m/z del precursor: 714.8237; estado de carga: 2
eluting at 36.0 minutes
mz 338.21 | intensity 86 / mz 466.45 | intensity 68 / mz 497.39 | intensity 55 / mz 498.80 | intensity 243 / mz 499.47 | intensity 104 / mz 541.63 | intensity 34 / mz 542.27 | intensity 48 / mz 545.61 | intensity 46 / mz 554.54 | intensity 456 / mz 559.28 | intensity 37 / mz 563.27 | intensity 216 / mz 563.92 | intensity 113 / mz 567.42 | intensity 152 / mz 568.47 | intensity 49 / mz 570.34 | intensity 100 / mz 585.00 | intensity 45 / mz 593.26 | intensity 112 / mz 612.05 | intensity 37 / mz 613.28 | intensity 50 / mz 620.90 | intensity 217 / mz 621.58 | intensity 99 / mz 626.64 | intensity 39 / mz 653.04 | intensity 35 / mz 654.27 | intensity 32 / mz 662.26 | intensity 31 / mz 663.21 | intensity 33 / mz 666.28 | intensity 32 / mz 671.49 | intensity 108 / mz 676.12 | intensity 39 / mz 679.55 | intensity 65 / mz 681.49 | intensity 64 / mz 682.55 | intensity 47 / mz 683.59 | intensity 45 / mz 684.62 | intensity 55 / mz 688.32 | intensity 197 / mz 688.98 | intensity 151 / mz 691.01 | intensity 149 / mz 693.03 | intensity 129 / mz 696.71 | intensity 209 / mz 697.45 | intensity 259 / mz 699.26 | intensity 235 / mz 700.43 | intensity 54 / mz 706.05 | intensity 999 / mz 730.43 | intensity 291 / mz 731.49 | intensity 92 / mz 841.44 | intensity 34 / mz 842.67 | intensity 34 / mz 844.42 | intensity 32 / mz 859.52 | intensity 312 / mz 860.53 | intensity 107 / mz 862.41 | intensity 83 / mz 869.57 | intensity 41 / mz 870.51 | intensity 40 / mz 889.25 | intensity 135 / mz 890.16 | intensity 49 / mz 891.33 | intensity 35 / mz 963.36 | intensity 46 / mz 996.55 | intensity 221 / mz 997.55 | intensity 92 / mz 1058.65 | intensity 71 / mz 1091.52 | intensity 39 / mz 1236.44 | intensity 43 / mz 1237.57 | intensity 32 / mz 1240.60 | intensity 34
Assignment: STDEHEYTKYR
Estimated probability: 0.99
Chemical formula: C61H89N17O23 | Calculated mass: 1427.6317 Da | Share of listed intensity explained: 61% | Bond coverage: 9 of 10 | Order not shown by the fragments: Y10-R11
Fragment annotation:
338.21  y_2
466.45  y_3
498.80  y_7^2
542.27  a_5
554.54  y_8-H2O^2
563.27  y_8^2
567.42  y_4
568.47  y_4 13C
570.34  b_5
620.90  y_9^2
671.49  y_10^2
699.26  b_6
700.43  b_6 13C
706.05  precursor-H2O^2
730.43  y_5
731.49  y_5 13C
841.44  y_6-H2O
844.42  b_7-H2O
859.52  y_6
860.53  y_6 13C
862.41  b_7
963.36  b_8
996.55  y_7
997.55  y_7 13C
1091.52  b_9
1240.60  y_9

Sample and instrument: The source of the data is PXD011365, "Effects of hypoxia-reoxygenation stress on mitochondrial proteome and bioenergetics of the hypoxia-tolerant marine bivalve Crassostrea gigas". The sample material stems from Magallana gigas. Experimental condition: material: gill mitochondria. Digestion of the proteins employed trypsin. Which fragmentation method? CID. Fragment masses are of low resolution, good to about 0.5 m/z.